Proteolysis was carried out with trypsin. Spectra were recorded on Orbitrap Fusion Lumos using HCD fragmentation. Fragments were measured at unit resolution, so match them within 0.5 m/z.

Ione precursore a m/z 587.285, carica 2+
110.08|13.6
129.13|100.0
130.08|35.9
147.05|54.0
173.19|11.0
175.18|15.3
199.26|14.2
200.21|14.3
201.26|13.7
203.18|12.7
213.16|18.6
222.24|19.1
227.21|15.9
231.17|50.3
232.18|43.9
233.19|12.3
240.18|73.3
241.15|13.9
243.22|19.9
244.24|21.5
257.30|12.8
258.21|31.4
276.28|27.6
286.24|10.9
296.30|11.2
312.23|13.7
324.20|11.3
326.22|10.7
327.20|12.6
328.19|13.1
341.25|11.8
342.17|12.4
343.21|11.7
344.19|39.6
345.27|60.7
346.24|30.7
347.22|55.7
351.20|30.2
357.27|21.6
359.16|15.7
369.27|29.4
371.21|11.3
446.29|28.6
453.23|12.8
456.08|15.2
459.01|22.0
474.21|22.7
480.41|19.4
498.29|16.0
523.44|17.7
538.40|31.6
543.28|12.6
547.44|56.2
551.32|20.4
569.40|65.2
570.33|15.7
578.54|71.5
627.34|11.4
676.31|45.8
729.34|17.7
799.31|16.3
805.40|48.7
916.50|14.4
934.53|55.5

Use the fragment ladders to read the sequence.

Precursor m/z = 587.285, charge = 2+, neutral mass = 1172.555 Da.

Starting from water plus a proton (19.018), the y series reads from the C-terminus:
y1 147.05: +128.03 = K/Q
y2 276.28: +129.23 = E
y3 347.22: +70.94 = A
y4 446.29: +99.07 = V
y5 547.44: +101.15 = T
y6 676.31: +128.87 = E
y7 805.40: +129.09 = E
y8 934.53: +129.13 = E
Going from the last y ion to the whole peptide (MH+): 239.03 = an unassigned stretch

Series: b; read from: N-terminus; start: a proton (1.007):
b? 240.18: +239.17 = an unassigned stretch
b? 369.27: +129.09 = E
b? 498.29: +129.02 = E
b? 627.34: +129.05 = E

Reading, N- to C-terminus: (239.17 Da)EEETVAE(K/Q) (unresolved stretches are given as masses).

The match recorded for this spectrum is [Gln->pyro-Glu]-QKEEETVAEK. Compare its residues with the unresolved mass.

239.17 Da is [Gln->pyro-Glu]-QK, whose residues add up to 239.127.
Whole peptide: calculated 1172.556 Da, measured 1172.555.

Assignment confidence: 0.99
Peak labels: y1-H2O+ = 129.13; y1+ = 147.05; b2-H2O+ = 222.24; b2+ = 240.18; y2+ = 276.28; a3+ = 341.25; y3+ = 347.22; b3-H2O+ = 351.20; b3+ = 369.27; y4+ = 446.29; b4+ = 498.29; y5+ = 547.44; precursor-H2O++ = 578.54; b5+ = 627.34; y6+ = 676.31; y7+ = 805.40; y8-H2O+ = 916.50; y8+ = 934.53